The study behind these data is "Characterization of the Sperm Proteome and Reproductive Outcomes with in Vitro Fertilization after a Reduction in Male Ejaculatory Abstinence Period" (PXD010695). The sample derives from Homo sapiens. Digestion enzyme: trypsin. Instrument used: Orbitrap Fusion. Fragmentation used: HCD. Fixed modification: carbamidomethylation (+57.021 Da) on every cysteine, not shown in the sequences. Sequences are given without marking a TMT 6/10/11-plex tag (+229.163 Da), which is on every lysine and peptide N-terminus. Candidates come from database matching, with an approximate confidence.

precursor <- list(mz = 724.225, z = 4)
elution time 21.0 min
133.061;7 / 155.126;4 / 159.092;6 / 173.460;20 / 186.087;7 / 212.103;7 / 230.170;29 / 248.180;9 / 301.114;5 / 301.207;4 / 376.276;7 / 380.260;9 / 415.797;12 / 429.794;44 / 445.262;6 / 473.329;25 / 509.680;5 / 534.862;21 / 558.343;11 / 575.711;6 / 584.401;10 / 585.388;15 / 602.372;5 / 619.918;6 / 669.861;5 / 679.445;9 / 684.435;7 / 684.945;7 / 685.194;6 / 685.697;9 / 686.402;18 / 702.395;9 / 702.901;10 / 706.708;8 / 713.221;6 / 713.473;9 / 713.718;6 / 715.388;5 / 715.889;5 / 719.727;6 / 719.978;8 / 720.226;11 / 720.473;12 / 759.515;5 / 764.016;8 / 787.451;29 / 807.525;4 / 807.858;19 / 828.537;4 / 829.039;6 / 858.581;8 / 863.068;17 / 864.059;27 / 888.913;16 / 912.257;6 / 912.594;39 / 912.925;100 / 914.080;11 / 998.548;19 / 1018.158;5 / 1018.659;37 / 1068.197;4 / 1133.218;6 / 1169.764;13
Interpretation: ATKVPLVAEKPLKEPK
Conf.: high
Mods: only the fixed ones
Chemical formula: C121[13C]20H242N25[15N]5O32
Backbone bonds with an ion: 11 of 15
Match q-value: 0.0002
Protein's organism: Homo sapiens
Precursor neutral mass: 2892.871 Da
Order not fixed by the main ion series: T2-K3, P5-L6, P11-K13
Assignments:
y(1) +K	376.276
y(2) +P	473.329
y(3) +E	602.372
y(6) +PLK	1169.764
y(6)^2	585.388
y(7)^2 +K	764.016
y(7)^3	509.680
y(8)^2 +E	828.537
y(9)^2 +A	864.059
y(12)^2 +PLV	1018.659
y(12)^3	679.445
y(13)^2 +V	1068.197
b(1) +A	301.207
b(3) +TK	759.515
b(3)^2	380.260
b(4) +V	858.581
b(4)^2	429.794
b(6)^2 +PL	534.862
b(7)^2 +V	584.401
b(8)^2 +A	619.918
b(9)^2 +E	684.435
b(10)^2 +K	863.068
b(10)^3	575.711
b(14)^3	807.858
prec-H2O^4	719.727
prec-NH3^4	719.978
int. AEK	558.343
cleaved tag	230.170
prec-NH3^4 13C	720.226
prec-NH3^4 13C2	720.473
y(8)^2 13C	829.039